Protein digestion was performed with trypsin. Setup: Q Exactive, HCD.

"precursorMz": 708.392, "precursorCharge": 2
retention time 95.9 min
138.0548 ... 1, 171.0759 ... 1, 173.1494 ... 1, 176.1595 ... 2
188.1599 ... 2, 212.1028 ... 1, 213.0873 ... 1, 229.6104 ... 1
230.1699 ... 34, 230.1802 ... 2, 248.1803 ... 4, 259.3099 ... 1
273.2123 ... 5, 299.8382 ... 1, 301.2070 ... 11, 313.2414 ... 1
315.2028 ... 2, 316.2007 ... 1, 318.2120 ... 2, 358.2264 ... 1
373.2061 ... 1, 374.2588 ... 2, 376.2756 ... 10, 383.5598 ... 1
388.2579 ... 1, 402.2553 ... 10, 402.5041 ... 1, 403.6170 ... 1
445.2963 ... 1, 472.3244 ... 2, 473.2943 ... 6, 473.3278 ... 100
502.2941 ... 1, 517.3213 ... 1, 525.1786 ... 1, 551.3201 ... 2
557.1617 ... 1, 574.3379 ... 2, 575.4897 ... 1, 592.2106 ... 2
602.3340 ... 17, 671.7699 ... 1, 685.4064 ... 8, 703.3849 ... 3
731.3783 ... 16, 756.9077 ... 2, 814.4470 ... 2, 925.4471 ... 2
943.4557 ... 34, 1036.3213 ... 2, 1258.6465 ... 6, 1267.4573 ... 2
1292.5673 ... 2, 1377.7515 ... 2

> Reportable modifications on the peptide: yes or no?
Yes. On the peptide: a TMT 6/10/11-plex tag on the N-terminus and a TMT 6/10/11-plex tag on K9.

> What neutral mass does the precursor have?
Applying (m/z − 1.00728) × 2 yields 1414.769 Da.

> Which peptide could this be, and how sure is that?
[TMT6plex]-ATAEEPDPK[TMT6plex] (high, 99%)

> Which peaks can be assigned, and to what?
376.28: y1, 473.33: y2, 685.41: y4, 814.45: y5, 301.21: b1, 402.26: b2, 473.29: b3, 602.33: b4, 731.38: b5, 943.46: b7, 925.45: b7-18, 273.21: a1, 374.26: a2, 445.30: a3, 574.34: a4, 703.38: a5, 213.09: internal PD, 230.17: intact tag